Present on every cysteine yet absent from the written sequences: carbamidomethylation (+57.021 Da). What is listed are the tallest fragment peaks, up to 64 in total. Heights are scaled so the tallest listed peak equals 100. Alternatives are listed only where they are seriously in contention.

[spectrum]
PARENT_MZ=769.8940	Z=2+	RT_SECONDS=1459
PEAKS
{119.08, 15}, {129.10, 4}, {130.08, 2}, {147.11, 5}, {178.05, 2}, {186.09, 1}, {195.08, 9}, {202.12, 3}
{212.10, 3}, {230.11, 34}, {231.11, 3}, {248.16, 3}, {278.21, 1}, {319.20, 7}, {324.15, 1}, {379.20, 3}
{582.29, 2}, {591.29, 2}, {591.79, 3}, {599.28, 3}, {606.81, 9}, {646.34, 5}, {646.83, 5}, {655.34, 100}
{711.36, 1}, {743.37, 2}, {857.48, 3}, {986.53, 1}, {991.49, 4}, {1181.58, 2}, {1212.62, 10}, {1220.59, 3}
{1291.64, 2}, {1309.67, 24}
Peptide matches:
- TQPPEEGRLPDATK (0.99)
Monoisotopic mass: 1537.7736 Da; Precursor mass error: -0.1 ppm; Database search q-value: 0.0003; Neutral mass: 1537.773 Da; Order not shown by the fragments: T1-Q2, P4-E5, G7-D11
Assignments: 129.10 y1-H2O, 130.08 y1-NH3, 147.11 y1, 202.12 a2, 212.10 b2-H2O, 230.11 b2, 248.16 y2, 319.20 y3, 324.15 int. PPE, 606.81 y11++, 646.34 y12-H2O++, 646.83 y12-NH3++, 655.34 y12++, 857.48 y8, 986.53 y9, 991.49 b9-NH3, 1212.62 y11, 1220.59 b11, 1291.64 b12, 1309.67 y12

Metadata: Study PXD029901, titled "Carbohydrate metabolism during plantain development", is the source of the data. The sample originates from Musa AAB Group. Sample details: material: fruit pulp; extract: phenol extraction, ammonium acetate precipitation, tryptic digest. The protease used was trypsin. The measurements were made on Q Exactive.